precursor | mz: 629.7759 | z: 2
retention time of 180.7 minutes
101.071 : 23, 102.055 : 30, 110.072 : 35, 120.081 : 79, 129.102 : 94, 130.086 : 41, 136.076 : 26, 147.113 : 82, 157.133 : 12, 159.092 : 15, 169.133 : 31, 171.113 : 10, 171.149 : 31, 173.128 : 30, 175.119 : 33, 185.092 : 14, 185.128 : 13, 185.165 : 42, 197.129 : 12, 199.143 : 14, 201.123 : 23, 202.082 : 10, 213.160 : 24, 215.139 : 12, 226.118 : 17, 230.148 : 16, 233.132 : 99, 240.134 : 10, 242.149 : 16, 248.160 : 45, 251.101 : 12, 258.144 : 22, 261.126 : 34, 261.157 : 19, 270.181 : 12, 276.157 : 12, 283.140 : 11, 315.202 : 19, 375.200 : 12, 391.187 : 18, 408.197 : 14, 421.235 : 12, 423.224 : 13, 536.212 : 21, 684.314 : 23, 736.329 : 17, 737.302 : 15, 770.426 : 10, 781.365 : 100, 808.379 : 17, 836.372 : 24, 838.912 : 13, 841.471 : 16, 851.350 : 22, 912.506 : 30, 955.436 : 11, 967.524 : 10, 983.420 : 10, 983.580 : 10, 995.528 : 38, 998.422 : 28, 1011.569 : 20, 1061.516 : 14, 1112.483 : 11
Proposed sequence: M(+15.99)LFDSIC(+58.01)NNK (confident, 99%)
Calculated mass: 1257.5370 Da
Error: +0.2 ppm
Cleavages seen: 7 of 9
Precursor neutral mass: 1257.537 Da
Termini: one end was not made by the enzyme
Annotation:
| m/z | ion |
|---|---|
| 233.132 | a2 |
| 129.102 | y1-H2O |
| 147.113 | y1 |
| 120.081 | Imm-F |
| 130.086 | y1-NH3 |
| 261.126 | b2 |
| 998.422 | y8 |
| 851.350 | y7 |
| 536.212 | y4 |
| 261.157 | y2 |
| 736.329 | y6 |
| 408.197 | b3 |
| 375.200 | y3 |
| 197.129 | b2-CH4SO |

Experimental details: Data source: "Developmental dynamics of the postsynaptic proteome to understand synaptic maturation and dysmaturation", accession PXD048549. Organisms in this study: Callithrix jacchus and Mus musculus. Conditions of this sample: health: normal; time: adult; extract: postsynaptic density fraction. Cleavage enzyme: trypsin. Spectra were acquired by HCD fragmentation; the instrument was Q Exactive HF-X.